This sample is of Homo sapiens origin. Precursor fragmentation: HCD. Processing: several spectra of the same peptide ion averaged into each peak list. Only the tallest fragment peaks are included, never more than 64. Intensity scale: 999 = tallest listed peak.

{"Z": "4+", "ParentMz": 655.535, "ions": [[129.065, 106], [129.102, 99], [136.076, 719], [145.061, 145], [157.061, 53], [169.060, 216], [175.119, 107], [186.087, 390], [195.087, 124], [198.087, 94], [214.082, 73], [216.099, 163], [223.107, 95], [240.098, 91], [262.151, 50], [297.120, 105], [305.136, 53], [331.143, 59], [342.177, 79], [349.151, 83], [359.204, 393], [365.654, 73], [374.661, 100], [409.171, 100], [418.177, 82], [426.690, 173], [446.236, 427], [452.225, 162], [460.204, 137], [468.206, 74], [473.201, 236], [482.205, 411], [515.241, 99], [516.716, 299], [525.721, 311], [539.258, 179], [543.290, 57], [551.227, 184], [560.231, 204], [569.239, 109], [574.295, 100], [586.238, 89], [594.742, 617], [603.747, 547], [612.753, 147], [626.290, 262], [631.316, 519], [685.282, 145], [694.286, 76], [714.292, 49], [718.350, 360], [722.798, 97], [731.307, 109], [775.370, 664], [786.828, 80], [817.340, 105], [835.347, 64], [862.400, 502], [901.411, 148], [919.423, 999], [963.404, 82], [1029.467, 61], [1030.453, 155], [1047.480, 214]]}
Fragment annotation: 136.08 -> imm Y | 145.06 -> internal-GS | 175.12 -> y1+ | 186.09 -> internal-GQ | 195.09 -> b2+ | 198.09 -> internal-SQ-H2O | 216.10 -> internal-SQ | 262.15 -> y2+ | 305.14 -> b3-H2O+ | 331.14 -> b7++ | 342.18 -> y3-NH3+ | 349.15 -> internal-YGQ | 359.20 -> y3+ | 365.65 -> b8-H2O++ | 374.66 -> b8++ | 409.17 -> b9-H2O++ | 418.18 -> b9++ | 446.24 -> y4+ | 460.20 -> b4+ | 473.20 -> b10-H2O++ | 482.21 -> b10++ | 515.24 -> y11-H2O++ | 516.72 -> b11-H2O++ | 525.72 -> b11++ | 560.23 -> b12-H2O++ | 569.24 -> b12++ | 574.30 -> y5+ | 603.75 -> b13-H2O++ | 612.75 -> b13++ | 631.32 -> y6+ | 685.28 -> b14-H2O++ | 694.29 -> b14++ | 718.35 -> y7+ | 722.80 -> b15++ | 775.37 -> y8+ | 786.83 -> b16++ | 817.34 -> b9-H2O+ | 835.35 -> b9+ | 862.40 -> y9+ | 901.41 -> y10-H2O+ | 919.42 -> y10+ | 963.40 -> b10+ | 1029.47 -> y11-H2O+ | 1030.45 -> y11-NH3+ | 1047.48 -> y11+
Peptide: HGQHGSGSSQSSSYGQQGSGSGQSPSR - 0.99
Modifications: none | Theoretical neutral mass: 2618.1090 Da | Protein: Hornerin (HRNR, Q86YZ3) | Taxon: Homo sapiens